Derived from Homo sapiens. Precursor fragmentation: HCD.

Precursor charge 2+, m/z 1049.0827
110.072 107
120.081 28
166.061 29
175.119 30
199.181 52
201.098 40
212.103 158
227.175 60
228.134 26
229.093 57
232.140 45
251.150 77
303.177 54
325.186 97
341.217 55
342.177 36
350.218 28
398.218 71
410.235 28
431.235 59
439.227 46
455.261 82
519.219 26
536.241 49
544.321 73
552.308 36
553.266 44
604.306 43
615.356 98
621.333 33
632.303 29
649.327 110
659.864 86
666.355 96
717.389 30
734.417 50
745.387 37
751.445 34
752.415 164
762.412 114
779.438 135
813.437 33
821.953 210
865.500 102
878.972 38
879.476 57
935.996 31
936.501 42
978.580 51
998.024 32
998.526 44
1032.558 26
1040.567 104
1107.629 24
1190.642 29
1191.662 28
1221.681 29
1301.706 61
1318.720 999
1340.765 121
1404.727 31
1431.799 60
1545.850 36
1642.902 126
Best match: ILNNPNIPNEIIHALQAGR (0.99)
Elemental formula: C92H153N29O27; Monoisotopic mass: 2096.1491 Da; Matched intensity: 82%; Taxon: Homo sapiens; Measured neutral mass: 2096.151 Da
What each peak is: imm. H 110.072, y1 175.119, a2 199.181, internal-NN-CO 201.098, internal-NP 212.103, b2 227.175, internal-LN 228.134, internal-NN 229.093, y2 232.140, internal-IH 251.150, y3 303.177, internal-PNI 325.186, b3 341.217, internal-LNN 342.177, y4 431.235, internal-LNNP 439.227, b4 455.261, y5 544.321, b5 552.308, y6 615.356, b6-NH3 649.327, y12++ 659.864, b6 666.355, a7 751.445, y7 752.415, b7-NH3 762.412, b7 779.438, y15-NH3++ 813.437, y15++ 821.953, y8 865.500, y16++ 878.972, y16++ M+1 879.476, y17++ 935.996, y17++ M+1 936.501, y9 978.580, precursor-NH3++ 1040.567, y10 1107.629, y12-NH3 1301.706, y12 1318.720, y13 1431.799, y14 1545.850, y15 1642.902